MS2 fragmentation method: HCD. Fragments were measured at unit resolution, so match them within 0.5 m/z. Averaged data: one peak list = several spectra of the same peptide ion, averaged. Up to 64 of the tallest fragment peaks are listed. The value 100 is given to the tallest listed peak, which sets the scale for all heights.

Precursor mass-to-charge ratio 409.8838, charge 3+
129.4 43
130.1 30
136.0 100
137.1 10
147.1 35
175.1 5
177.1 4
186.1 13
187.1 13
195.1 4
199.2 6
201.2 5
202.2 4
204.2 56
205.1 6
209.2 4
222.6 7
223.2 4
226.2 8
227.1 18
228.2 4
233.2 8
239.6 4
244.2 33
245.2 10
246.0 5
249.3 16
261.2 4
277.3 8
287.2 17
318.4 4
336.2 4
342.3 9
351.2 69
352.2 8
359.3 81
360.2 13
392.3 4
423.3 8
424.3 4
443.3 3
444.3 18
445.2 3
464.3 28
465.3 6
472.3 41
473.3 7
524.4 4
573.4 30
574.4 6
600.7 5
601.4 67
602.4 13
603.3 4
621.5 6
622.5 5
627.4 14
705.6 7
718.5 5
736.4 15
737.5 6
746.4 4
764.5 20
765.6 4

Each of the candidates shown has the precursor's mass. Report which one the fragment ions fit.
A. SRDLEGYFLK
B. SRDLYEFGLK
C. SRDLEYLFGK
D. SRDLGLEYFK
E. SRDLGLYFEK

C fits best. Matched b and y ions per candidate: 8 for A, 8 for B, 10 for C, 4 for D and 5 for E.

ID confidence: 0.99
Peak labels: 147.1 y1, 204.2 y2, 351.2 y3, 464.3 y4, 627.4 y5, 244.2 b2, 359.3 b3, 472.3 b4, 601.4 b5, 764.5 b6, 130.1 y1-NH3, 186.1 y2-H2O, 226.2 b2-H2O, 227.1 b2-NH3, 342.3 b3-NH3, 746.4 b6-H2O, 444.3 a4, 136.0 imm. Y, 352.2 y3 13C, 360.2 b3 13C, 465.3 y4 13C, 473.3 b4 13C, 602.4 b5 13C, 765.6 b6 13C